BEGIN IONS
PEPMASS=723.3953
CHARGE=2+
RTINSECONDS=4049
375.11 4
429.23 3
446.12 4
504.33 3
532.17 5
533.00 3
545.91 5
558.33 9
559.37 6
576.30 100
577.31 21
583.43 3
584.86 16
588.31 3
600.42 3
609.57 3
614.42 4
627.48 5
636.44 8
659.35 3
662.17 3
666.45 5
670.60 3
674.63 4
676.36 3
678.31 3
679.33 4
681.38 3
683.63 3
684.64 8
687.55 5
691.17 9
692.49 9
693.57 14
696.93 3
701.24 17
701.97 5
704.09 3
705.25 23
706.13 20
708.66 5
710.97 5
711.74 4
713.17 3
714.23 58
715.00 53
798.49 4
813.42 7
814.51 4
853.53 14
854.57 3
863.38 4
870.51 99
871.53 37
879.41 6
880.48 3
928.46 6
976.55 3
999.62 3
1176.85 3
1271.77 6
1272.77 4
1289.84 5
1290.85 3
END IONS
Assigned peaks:
  576.30 y4
  691.17 y5 +D
  863.38 y7 +AT
  976.55 y8 +I
  1289.84 y11 +LSI
  583.43 b5
  870.51 b8 +ATD
  558.33 y4-H2O
  853.53 b8-NH3
  636.44 b6-H2O or b11^2
  714.23 parent-H2O^2
  577.31 y4 M+1
  854.57 b8-NH3 M+1
  871.53 b8 M+1
  1290.85 y11 M+1
Call: RLSIIATDHTYR (98%)
Elemental formula: C63H104N20O19
Calculated mass: 1444.7787 Da
Protein match: Collagen alpha-1(VI) chain (COL6A1, P12109)
Organism: Homo sapiens
Cleavage: one end was not made by the enzyme
Order not fixed by the main ion series: L2-I4, A6-T7, H9-R12

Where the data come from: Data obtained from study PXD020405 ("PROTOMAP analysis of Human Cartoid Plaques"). Biological source: Homo sapiens. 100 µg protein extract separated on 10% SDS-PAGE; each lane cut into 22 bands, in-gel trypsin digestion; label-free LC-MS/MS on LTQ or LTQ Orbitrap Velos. Experimental condition: material: carotid atherosclerotic plaque tissue; clinical group: carotid atherosclerosis; method: SDS-PAGE in-gel tryptic digest, label-free LC-MS/MS; fraction: gel band 3. The sample was digested using trypsin. Fragmented by CID. MS2 resolution: low (0.5 m/z tolerance).